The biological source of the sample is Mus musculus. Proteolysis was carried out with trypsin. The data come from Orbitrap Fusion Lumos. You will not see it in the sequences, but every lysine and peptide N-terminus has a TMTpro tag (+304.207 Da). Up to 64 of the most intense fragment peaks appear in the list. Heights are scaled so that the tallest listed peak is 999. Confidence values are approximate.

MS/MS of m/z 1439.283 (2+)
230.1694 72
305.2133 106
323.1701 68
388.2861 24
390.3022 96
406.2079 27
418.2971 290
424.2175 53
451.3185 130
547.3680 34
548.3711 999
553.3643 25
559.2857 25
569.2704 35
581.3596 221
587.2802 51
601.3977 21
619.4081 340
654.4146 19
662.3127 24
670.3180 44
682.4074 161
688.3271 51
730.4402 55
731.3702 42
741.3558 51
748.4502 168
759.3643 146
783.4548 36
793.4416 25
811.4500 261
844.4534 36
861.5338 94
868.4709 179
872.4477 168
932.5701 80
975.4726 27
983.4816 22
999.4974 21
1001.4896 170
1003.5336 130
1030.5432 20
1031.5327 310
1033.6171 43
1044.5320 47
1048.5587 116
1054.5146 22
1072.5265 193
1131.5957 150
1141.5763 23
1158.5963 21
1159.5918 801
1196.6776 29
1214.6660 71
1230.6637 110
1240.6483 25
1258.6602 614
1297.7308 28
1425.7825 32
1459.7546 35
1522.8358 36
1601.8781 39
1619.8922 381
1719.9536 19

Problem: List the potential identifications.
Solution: LYTEGYQVPPGATYTAIEAPK [99%]

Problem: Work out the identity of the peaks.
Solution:
305.2133 → intact tag
323.1701 → int(PPGA)
390.3022 → a1+
418.2971 → b1+
424.2175 → int(PPGAT)
451.3185 → y1+
548.3711 → y2+
553.3643 → a2+
581.3596 → b2+
587.2802 → int(PPGATY)
601.3977 → y3-H2O+
619.4081 → y3+
654.4146 → a3+
682.4074 → b3+
730.4402 → y4-H2O+
748.4502 → y4+
783.4548 → a4+
793.4416 → b4-H2O+
811.4500 → b4+
861.5338 → y5+
868.4709 → b5+
932.5701 → y6+
1003.5336 → a6+
1031.5327 → b6+
1033.6171 → y7+
1131.5957 → a7+
1141.5763 → b7-H2O+
1159.5918 → b7+
1196.6776 → y8+
1230.6637 → a8+
1240.6483 → b8-H2O+
1258.6602 → b8+
1297.7308 → y9+
1425.7825 → y11+
1522.8358 → y12+
1601.8781 → y13-H2O+
1619.8922 → y13+

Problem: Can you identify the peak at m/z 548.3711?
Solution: The signal at m/z 548.3711 is annotated y2+: the last 2 residues (PK), charge 1+.

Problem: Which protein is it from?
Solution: NADH dehydrogenase [ubiquinone] iron-sulfur protein 2, mitochondrial (Ndufs2, Q91WD5), residues 384 to 404.

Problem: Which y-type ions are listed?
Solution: y1, y2, y3, y4, y5, y6, y7, y8, y9, y11, y12 and y13.